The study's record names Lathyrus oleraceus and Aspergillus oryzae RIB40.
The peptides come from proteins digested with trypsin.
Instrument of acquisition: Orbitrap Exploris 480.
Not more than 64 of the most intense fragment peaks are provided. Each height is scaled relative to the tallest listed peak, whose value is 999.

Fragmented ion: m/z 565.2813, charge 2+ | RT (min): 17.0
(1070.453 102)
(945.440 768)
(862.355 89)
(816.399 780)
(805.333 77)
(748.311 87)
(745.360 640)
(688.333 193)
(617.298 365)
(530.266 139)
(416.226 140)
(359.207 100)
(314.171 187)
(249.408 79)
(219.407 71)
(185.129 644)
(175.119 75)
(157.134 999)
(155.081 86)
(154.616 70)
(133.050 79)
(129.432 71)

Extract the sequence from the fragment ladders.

The precursor appears at m/z 565.2813 with charge 2+; its neutral mass is 1128.548 Da.

y-ion ladder, read starting at the C-terminus, from H2O plus a proton (19.018):
y1 175.119: +156.101 = R
y3 359.207: +184.088 = tentatively P + S, order unknown
y4 416.226: +57.019 = G
y5 530.266: +114.040 = N
y6 617.298: +87.032 = S
y7 688.333: +71.035 = A
y8 745.360: +57.027 = G
y9 816.399: +71.039 = A
y10 945.440: +129.041 = E
Interval from the last y ion to the full peptide (MH+): 184.12 = tentatively A + L/I, order unknown

b series from the N-terminal end, starting value H+ (1.007):
b2 185.129: +184.122 = tentatively A + L/I, order unknown
b3 314.171: +129.042 = E

These singly charged ions give only part of the sequence: [gap 184.122]EAGASNG[gap 184.088]R.

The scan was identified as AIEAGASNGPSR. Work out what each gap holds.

184.122 = AI (calculated 184.121)
184.088 = PS (calculated 184.085)
Calculated mass 1128.552 Da; observed 1128.548 Da.

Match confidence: 99%
What each peak is: 155.081: internal GP, 157.134: a2, 175.119: y1, 185.129: b2, 314.171: b3, 359.207: y3, 416.226: y4, 530.266: y5, 617.298: y6, 688.333: y7, 745.360: y8, 816.399: y9, 945.440: y10